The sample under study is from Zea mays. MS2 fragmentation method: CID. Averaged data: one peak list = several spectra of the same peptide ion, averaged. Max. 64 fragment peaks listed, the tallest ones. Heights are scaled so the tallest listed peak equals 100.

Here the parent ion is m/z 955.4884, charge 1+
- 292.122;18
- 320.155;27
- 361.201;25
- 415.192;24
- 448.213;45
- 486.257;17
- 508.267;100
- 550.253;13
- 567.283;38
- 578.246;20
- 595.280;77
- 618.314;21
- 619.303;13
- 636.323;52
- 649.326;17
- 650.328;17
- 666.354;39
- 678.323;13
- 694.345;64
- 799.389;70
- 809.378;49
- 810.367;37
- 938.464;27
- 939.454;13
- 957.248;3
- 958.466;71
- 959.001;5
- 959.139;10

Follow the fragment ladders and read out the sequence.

For the precursor at m/z 955.4884 in charge state 1+, the neutral mass is 954.481 Da.

We read the y series from the C-terminus, starting from water plus a proton (19.018):
y? 361.201: +342.183 = tentatively R + W, order unknown
y? 508.267: +147.066 = F
y? 636.323: +128.056 = Q
y? 799.389: +163.066 = Y
Last y ion to whole peptide (MH+): 156.10 = tentatively R, or G + V, order unknown

b ladder from the N-terminus, baseline proton = 1.007:
b? 320.155: +319.148 = tentatively R + Y, order unknown
b? 448.213: +128.058 = Q
b? 595.280: +147.067 = F
b? 694.345: +99.065 = V
b? 809.378: +115.033 = D
The last b ion falls 128.10 short of MH+ minus water, which corresponds to K

What the steps support is <gap 156.10>YQFVDK; they leave the rest open.

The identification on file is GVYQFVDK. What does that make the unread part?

The gap of 156.10 is GV, calculated 156.090.
Whole peptide: calculated 954.481 Da, measured 954.481.

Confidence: very high, 99%
Matched peaks:
mz,ion
361.201,y_3
508.267,y_4
636.323,y_5
799.389,y_6
320.155,b_3
448.213,b_4
595.280,b_5
694.345,b_6
809.378,b_7
618.314,y_5-H2O
619.303,y_5-NH3
578.246,b_5-NH3
567.283,a_5
666.354,a_6
938.464,p-NH3
292.122,int YQ
939.454,p-NH3 13C